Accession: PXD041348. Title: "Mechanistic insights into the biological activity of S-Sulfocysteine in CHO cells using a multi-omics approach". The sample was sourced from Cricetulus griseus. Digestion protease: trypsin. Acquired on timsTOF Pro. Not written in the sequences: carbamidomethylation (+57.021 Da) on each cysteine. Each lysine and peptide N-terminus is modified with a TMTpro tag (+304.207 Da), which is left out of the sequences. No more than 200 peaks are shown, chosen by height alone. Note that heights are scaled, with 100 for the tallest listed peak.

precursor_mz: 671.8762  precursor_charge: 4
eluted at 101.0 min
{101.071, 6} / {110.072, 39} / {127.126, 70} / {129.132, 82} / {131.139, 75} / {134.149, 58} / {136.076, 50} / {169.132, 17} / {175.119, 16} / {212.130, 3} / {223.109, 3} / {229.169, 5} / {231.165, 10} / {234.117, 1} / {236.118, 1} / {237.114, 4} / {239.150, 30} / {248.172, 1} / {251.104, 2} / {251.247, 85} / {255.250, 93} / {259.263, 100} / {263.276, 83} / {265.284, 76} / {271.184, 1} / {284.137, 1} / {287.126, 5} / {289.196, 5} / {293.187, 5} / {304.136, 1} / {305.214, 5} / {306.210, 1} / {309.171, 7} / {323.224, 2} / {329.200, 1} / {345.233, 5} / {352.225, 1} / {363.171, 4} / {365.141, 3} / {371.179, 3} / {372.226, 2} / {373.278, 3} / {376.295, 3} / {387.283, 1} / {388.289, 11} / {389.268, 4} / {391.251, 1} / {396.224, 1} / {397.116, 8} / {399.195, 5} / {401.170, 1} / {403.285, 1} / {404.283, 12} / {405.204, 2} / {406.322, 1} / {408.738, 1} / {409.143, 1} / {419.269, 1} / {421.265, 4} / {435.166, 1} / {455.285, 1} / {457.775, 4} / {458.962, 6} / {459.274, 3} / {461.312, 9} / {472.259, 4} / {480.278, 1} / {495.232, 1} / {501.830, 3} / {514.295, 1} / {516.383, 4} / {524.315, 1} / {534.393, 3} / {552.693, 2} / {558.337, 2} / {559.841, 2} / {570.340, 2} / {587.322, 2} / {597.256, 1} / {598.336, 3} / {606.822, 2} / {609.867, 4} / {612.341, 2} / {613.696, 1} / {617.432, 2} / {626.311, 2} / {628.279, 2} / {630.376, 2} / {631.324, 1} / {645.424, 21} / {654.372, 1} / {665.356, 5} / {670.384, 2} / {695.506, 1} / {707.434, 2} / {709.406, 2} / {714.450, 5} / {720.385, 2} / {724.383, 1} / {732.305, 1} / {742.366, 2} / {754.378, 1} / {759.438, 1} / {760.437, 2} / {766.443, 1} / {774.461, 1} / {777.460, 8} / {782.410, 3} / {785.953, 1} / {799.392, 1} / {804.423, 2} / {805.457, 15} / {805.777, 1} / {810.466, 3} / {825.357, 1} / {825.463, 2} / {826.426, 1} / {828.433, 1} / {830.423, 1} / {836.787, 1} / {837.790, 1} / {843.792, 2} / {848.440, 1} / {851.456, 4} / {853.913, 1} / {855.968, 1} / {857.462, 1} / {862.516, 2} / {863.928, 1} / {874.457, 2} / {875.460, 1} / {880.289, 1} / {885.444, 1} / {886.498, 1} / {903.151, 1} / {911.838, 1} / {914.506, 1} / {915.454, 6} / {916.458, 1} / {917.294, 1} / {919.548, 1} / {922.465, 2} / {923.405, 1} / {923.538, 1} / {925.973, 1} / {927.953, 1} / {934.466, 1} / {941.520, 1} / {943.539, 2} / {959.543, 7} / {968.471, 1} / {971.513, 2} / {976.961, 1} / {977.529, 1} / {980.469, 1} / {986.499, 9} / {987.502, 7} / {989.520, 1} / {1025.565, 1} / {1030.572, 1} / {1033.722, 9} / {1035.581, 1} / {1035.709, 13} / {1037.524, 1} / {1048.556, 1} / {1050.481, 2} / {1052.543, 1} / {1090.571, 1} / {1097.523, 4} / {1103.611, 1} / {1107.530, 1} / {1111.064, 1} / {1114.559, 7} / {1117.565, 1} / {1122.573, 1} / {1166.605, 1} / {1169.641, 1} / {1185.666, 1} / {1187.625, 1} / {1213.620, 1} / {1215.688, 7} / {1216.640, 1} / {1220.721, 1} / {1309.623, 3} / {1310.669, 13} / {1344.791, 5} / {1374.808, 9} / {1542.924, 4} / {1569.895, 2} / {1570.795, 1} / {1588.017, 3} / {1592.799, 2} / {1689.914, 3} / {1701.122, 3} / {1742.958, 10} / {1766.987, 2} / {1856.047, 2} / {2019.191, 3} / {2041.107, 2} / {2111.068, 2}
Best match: VLQCHKPVQASYFETLR - 0.99
PTMs: only the fixed ones
Precursor mass error: -0.3 ppm
Cleavages seen: 12 of 16
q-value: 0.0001
Neutral mass: 2683.476 Da
Fragment matches:
m/z 101.071: immonium Q
m/z 110.072: immonium H
m/z 127.126: reporter ion
m/z 129.132: reporter ion
m/z 131.139: reporter ion
m/z 134.149: reporter ion
m/z 136.076: immonium Y
m/z 175.119: y1
m/z 305.214: whole tag
m/z 372.226: y3-NH3
m/z 376.295: a1
m/z 396.224: int. PVQA
m/z 404.283: b1
m/z 524.315: b8³⁺
m/z 617.432: a3
m/z 645.424: b3
m/z 665.356: y5
m/z 777.460: b8-NH3²⁺
m/z 805.457: b4
m/z 828.433: y6
m/z 915.454: y7
m/z 916.458: y7+i
m/z 968.471: y8-H2O
m/z 986.499: y8
m/z 987.502: y8+i
m/z 1097.523: y9-NH3
m/z 1114.559: y9
m/z 1213.620: y10
m/z 1310.669: y11
m/z 1374.808: b6
m/z 1742.958: y12